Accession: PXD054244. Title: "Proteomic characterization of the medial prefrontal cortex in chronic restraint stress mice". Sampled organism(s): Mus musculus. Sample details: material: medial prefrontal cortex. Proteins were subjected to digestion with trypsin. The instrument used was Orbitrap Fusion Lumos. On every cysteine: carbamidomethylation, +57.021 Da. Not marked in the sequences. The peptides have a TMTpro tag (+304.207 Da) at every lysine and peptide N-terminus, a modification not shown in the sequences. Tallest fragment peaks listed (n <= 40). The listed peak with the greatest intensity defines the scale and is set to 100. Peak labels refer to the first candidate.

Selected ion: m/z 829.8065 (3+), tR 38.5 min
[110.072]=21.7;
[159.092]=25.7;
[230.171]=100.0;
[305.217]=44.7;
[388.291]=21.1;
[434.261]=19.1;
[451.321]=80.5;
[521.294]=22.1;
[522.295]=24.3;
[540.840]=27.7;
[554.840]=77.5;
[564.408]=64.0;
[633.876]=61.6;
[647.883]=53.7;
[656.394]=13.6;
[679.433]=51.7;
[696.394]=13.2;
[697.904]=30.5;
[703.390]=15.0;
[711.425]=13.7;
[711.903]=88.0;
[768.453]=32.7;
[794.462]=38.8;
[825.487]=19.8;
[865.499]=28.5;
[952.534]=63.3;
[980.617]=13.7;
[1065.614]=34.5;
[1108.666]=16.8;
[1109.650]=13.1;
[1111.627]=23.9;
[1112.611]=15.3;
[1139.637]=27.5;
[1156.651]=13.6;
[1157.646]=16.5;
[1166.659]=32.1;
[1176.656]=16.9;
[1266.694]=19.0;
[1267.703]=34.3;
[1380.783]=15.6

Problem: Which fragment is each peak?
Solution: imm W = 159.092 | tag ion = 305.217 | b_1 = 434.261 | y_1 = 451.321 | b_4(2+) = 554.840 | y_2 = 564.408 | b_5(2+) = 647.883 | y_3 = 679.433 | b_6-NH3(2+) = 703.390 | b_6(2+) = 711.903 | b_7(2+) = 768.453 | y_4 = 794.462 | y_5 = 865.499 | y_6 = 952.534 | b_3 = 980.617 | y_7 = 1065.614 | b_4 = 1108.666 | y_8-NH3 = 1176.656

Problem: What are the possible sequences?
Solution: EKNQWQLSADDLK
Confidence: secure
Close rivals: none

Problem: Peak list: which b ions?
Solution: b1, b3, b4, b5, b6 and b7.

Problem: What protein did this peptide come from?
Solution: 2',3'-cyclic-nucleotide 3'-phosphodiesterase (Cnp, P16330), residues 162 to 174.

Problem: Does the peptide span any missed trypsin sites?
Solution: Yes, 1; the enzyme did not cut after K2.